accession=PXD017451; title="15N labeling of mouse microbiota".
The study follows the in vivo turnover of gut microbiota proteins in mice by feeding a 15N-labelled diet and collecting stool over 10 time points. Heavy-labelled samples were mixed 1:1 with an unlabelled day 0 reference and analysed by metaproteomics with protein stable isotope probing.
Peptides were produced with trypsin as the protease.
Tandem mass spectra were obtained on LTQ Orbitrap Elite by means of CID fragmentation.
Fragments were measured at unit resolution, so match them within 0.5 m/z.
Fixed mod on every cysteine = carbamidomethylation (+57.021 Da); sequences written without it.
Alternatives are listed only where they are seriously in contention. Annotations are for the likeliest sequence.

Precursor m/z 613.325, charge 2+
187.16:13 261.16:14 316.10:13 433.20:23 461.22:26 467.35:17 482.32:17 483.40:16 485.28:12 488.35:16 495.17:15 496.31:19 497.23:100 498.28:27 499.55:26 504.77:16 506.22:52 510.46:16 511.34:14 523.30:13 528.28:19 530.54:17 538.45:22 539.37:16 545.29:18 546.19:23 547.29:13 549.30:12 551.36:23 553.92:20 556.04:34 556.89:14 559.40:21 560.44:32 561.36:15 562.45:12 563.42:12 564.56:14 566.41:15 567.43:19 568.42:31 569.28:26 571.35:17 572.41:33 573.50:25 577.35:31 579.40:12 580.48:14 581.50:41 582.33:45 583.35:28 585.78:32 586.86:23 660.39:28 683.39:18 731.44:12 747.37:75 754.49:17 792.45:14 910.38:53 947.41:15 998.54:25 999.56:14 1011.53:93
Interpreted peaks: y3 = 261.16, y7 = 660.39, y8 = 747.37, y9 = 910.38, y10 = 1011.53, y10 2+ = 506.22, b3 = 316.10, b5 = 566.41, b9-H2O = 947.41, a2 = 187.16, y5 or b4-H2O = 461.22
Ranking: {"TLTYSAQTVGGK": "99%"}
Formula: C53H88N14O19; Share of listed intensity explained: 26%; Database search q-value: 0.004; Observed mass: 1224.635 Da